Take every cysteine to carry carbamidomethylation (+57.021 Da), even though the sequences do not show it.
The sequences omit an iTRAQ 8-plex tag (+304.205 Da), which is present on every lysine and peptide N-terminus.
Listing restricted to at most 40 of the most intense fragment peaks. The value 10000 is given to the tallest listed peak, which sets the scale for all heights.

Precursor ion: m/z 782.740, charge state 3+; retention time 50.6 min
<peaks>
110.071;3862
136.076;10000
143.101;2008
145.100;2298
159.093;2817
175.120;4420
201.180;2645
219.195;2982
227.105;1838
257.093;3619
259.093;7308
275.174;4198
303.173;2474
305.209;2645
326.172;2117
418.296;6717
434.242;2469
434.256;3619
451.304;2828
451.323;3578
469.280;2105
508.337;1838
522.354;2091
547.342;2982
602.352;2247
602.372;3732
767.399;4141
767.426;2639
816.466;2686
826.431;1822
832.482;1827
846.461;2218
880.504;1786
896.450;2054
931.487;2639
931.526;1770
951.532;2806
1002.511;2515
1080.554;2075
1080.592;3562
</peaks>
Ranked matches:
* ISFDLAEYTADVDGVGTLR [very high]
Modified residues: only the fixed ones; Monoisotopic mass: 2345.2058 Da; Intensity explained: 35%; Backbone bonds with an ion: 10 of 18; Protein: GDP-mannose 4,6-dehydratase (GMDS, A0ABI7ZR90); Residues: 101-119; Species: Felis catus; Order taken from the database: S2-D4, Y8-T9, V12-D13, G14-L18
Matched peaks:
y1 +R	175.120
y6	602.372
y8 +VD	816.466
y9 +D	931.487
y10 +A	1002.511
b1 +I	418.296
b4 +SFD	767.426
b5 +L	880.504
b6 +A	951.532
b7 +E	1080.592
Y immonium	136.076

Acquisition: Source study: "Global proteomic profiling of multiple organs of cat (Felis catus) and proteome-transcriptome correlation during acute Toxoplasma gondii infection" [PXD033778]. The biological source of the sample is Felis catus. Tissue lysed in urea/thiourea, trypsin digestion, 8-plex iTRAQ labelling, SCX into 20 fractions, nanoLC on C18, TripleTOF 5600 data-dependent acquisition. Experimental condition: time: 7 days post-infection. Proteolysis was carried out with trypsin. The data come from TripleTOF 5600.